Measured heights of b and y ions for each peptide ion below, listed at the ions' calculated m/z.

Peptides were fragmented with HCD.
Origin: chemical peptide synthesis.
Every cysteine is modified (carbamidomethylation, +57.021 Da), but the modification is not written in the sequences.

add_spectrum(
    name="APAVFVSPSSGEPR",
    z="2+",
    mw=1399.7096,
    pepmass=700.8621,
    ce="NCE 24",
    productMz=np.array([169.097, 240.134, 272.172, 339.203, 408.696, 458.236, 486.271, 531.764, 545.268, 581.299, 585.340, 632.300, 665.344, 672.372, 729.353, 816.385, 915.453, 1062.521, 1129.552, 1161.590, 1232.627]),
    i=np.array([0.24, 0.47, 0.25, 0.75, 0.02, 0.03, 0.44, 0.03, 0.02, 0.03, 0.48, 0.03, 0.22, 0.19, 0.72, 1.00, 0.57, 0.82, 0.05, 0.14, 0.11]),
    ion=["b2", "b3", "y2", "b4", "y8 2+", "y4", "b5", "y10 2+", "y5", "y11 2+", "b6", "y6", "y13 2+", "b7", "y7", "y8", "y9", "y10", "b12", "y11", "y12"]
)

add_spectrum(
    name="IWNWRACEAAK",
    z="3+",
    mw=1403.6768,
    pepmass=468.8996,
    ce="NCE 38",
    productMz=np.array([147.113, 218.150, 289.187, 300.171, 403.203, 418.230, 496.243, 553.264, 558.756, 578.260, 629.793, 646.304, 649.297, 805.398, 991.478, 1105.521, 1116.504]),
    i=np.array([1.00, 0.56, 0.27, 0.10, 0.04, 0.05, 0.12, 0.53, 0.06, 0.05, 0.01, 0.42, 0.13, 0.08, 0.13, 0.14, 0.05]),
    ion=["y1", "y2", "y3", "b2", "y7 2+", "y4", "y8 2+", "y9 2+", "b8 2+", "y5", "b10 2+", "y10 2+", "y6", "y7", "y8", "y9", "b8"]
)

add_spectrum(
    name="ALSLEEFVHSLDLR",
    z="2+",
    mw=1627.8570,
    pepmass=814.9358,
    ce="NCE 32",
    productMz=np.array([175.119, 185.128, 272.160, 288.203, 385.245, 403.230, 493.775, 514.287, 516.314, 558.296, 603.346, 613.824, 622.817, 643.330, 679.359, 722.875, 740.405, 779.417, 790.398, 839.473, 889.467, 986.542, 1026.526, 1113.557, 1115.584, 1226.642, 1244.627, 1341.668, 1357.711, 1444.743, 1454.753]),
    i=np.array([0.09, 0.19, 0.23, 1.00, 0.02, 0.07, 0.03, 0.04, 0.05, 0.05, 0.28, 0.02, 0.06, 0.05, 0.09, 0.21, 0.57, 0.04, 0.05, 0.31, 0.03, 0.31, 0.05, 0.03, 0.32, 0.04, 0.33, 0.14, 0.08, 0.15, 0.01]),
    ion=["y1", "b2", "b3", "y2", "b4", "y3", "y8 2+", "b5", "y4", "y9 2+", "y5", "b11 2+", "y10 2+", "b6", "y11 2+", "y12 2+", "y6", "y13 2+", "b7", "y7", "b8", "y8", "b9", "b10", "y9", "b11", "y10", "b12", "y11", "y12", "b13"]
)

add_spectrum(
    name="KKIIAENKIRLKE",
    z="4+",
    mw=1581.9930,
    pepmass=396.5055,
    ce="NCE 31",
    productMz=np.array([129.102, 148.060, 242.186, 257.197, 276.155, 300.859, 329.716, 367.552, 370.281, 389.239, 393.763, 399.248, 405.247, 442.942, 450.785, 479.321, 483.365, 485.640, 515.306, 545.341, 550.825, 554.402, 607.367, 654.430, 658.425, 663.909, 683.445, 786.520, 797.488, 900.562, 1029.605, 1100.642]),
    i=np.array([0.75, 0.27, 0.11, 0.06, 0.10, 0.14, 0.07, 0.07, 0.13, 0.04, 0.17, 0.06, 0.02, 0.02, 0.54, 0.02, 0.04, 0.24, 0.39, 0.21, 1.00, 0.02, 0.33, 0.07, 0.35, 0.13, 0.01, 0.10, 0.02, 0.08, 0.02, 0.03]),
    ion=["b2 2+", "y1", "b4 2+", "b2", "y2", "y7 3+", "y5 2+", "y9 3+", "b3", "y3", "y6 2+", "b7 2+", "y10 3+", "y11 3+", "y7 2+", "b12 3+", "b4", "y12 3+", "y8 2+", "y4", "y9 2+", "b5", "y10 2+", "b11 2+", "y5", "y11 2+", "b6", "y6", "b7", "y7", "y8", "y9"]
)

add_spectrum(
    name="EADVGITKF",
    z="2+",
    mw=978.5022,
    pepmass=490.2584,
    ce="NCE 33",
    productMz=np.array([166.086, 201.087, 294.181, 316.114, 332.705, 395.229, 472.204, 508.313, 565.334, 664.403, 779.430, 850.467]),
    i=np.array([0.28, 0.10, 0.51, 0.18, 0.02, 0.57, 0.03, 0.11, 1.00, 0.14, 0.22, 0.06]),
    ion=["y1", "b2", "y2", "b3", "y6 2+", "y3", "b5", "y4", "y5", "y6", "y7", "y8"]
)

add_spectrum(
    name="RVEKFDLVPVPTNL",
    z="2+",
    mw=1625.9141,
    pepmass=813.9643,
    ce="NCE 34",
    productMz=np.array([132.102, 246.145, 256.177, 347.193, 385.219, 444.245, 494.285, 513.314, 542.811, 543.314, 592.345, 640.366, 660.383, 739.435, 775.410, 888.494, 987.562, 1084.615, 1183.683]),
    i=np.array([0.02, 0.31, 0.01, 0.11, 0.06, 1.00, 0.03, 0.04, 0.14, 0.08, 0.06, 0.09, 0.03, 0.02, 0.37, 0.18, 0.54, 0.09, 0.69]),
    ion=["y1", "y2", "b2", "y3", "b3", "y4", "b8 2+", "b4", "b9 2+", "y5", "b10 2+", "y6", "b5", "y7", "b6", "b7", "b8", "b9", "b10"]
)

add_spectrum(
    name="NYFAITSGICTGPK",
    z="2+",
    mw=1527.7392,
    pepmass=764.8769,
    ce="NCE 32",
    productMz=np.array([147.113, 244.166, 278.114, 301.187, 402.235, 425.182, 496.219, 562.265, 609.303, 675.349, 710.351, 732.371, 819.403, 920.451, 1033.535, 1104.572, 1251.640]),
    i=np.array([0.10, 0.07, 0.52, 0.17, 0.19, 0.86, 0.28, 0.31, 0.03, 0.08, 0.01, 0.34, 0.45, 1.00, 0.51, 0.52, 0.33]),
    ion=["y1", "y2", "b2", "y3", "y4", "b3", "b4", "y5", "b5", "y6", "b6", "y7", "y8", "y9", "y10", "y11", "y12"]
)

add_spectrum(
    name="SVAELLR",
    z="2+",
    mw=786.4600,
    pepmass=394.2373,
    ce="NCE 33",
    productMz=np.array([175.119, 187.108, 288.203, 401.287, 530.330, 601.367, 700.435]),
    i=np.array([0.19, 0.17, 0.05, 0.17, 0.14, 1.00, 0.02]),
    ion=["y1", "b2", "y2", "y3", "y4", "y5", "y6"]
)

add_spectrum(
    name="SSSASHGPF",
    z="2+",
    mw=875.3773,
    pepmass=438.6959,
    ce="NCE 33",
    productMz=np.array([166.086, 175.071, 263.139, 308.148, 320.160, 351.664, 395.180, 457.219, 544.251, 614.253, 615.289, 702.321, 789.353]),
    i=np.array([0.26, 0.80, 0.41, 0.04, 0.39, 0.05, 0.04, 0.56, 0.43, 0.06, 0.45, 1.00, 0.14]),
    ion=["y1", "b2", "y2", "y6 2+", "y3", "y7 2+", "y8 2+", "y4", "y5", "b7", "y6", "y7", "y8"]
)

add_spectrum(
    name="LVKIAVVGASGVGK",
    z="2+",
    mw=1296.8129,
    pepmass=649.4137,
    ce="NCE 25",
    productMz=np.array([147.113, 204.134, 213.160, 303.203, 341.255, 360.224, 447.256, 454.339, 518.293, 525.376, 543.338, 575.315, 592.872, 624.444, 674.383, 723.513, 773.452, 780.534, 844.489, 851.571, 938.603, 957.573, 995.625, 1085.668, 1094.693, 1151.715]),
    i=np.array([0.02, 0.10, 0.08, 0.02, 0.15, 0.03, 0.05, 0.37, 0.05, 0.15, 1.00, 0.34, 0.10, 0.14, 0.35, 0.16, 0.28, 0.03, 0.71, 0.02, 0.02, 0.45, 0.01, 0.14, 0.04, 0.01]),
    ion=["y1", "y2", "b2", "y3", "b3", "y4", "y5", "b4", "y6", "b5", "y12 2+", "y7", "y13 2+", "b6", "y8", "b7", "y9", "b8", "y10", "b9", "b10", "y11", "b11", "y12", "b12", "b13"]
)

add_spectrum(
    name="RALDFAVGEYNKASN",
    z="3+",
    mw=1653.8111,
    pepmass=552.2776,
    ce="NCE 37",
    productMz=np.array([133.061, 220.093, 337.685, 341.230, 419.225, 456.257, 533.268, 603.325, 674.362, 696.331, 718.370, 773.430, 825.374, 830.452, 882.395, 959.495, 981.464, 1236.601]),
    i=np.array([0.17, 0.04, 0.02, 0.02, 0.11, 0.60, 0.09, 0.57, 1.00, 0.10, 0.02, 0.11, 0.01, 0.09, 0.10, 0.07, 0.01, 0.01]),
    ion=["y1", "y2", "b6 2+", "b3", "y4", "b4", "y5", "b5", "b6", "y6", "b13 2+", "b7", "y7", "b8", "y8", "b9", "y9", "b11"]
)

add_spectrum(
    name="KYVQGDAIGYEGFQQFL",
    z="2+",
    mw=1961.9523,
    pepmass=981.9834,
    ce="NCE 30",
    productMz=np.array([132.102, 279.170, 292.166, 391.234, 407.229, 466.745, 519.293, 535.287, 548.277, 576.314, 612.798, 641.309, 691.341, 714.843, 739.377, 762.378, 778.873, 842.902, 868.420, 875.462, 916.436, 932.484, 1088.505, 1095.547, 1201.589, 1224.589, 1281.611, 1428.679, 1556.738]),
    i=np.array([0.29, 0.75, 0.09, 0.32, 0.27, 0.04, 0.18, 0.11, 0.04, 0.06, 0.08, 0.14, 0.31, 0.08, 0.05, 0.37, 0.11, 0.24, 0.09, 1.00, 0.11, 0.30, 0.08, 0.40, 0.02, 0.35, 0.27, 0.18, 0.06]),
    ion=["y1", "y2", "b2", "b3", "y3", "b9 2+", "b4", "y4", "b10 2+", "b5", "b11 2+", "b12 2+", "b6", "b13 2+", "y6", "b7", "b14 2+", "b15 2+", "y7", "b8", "b16 2+", "b9", "y9", "b10", "y10", "b11", "b12", "b13", "b14"]
)

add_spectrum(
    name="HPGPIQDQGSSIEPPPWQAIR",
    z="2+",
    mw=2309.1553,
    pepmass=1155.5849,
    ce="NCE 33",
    productMz=np.array([175.119, 235.119, 359.240, 745.363, 770.431, 867.484, 964.536, 1010.018, 1038.529, 1087.055, 1093.579, 1206.663, 1293.695, 1346.634, 1380.727, 1437.749, 1565.807, 1680.834]),
    i=np.array([0.08, 0.44, 0.03, 0.01, 0.05, 0.10, 1.00, 0.05, 0.09, 0.35, 0.15, 0.03, 0.06, 0.06, 0.03, 0.08, 0.06, 0.01]),
    ion=["y1", "b2", "y3", "b7", "y6", "y7", "y8", "y18 2+", "y19 2+", "y20 2+", "y9", "y10", "y11", "b13", "y12", "y13", "y14", "y15"]
)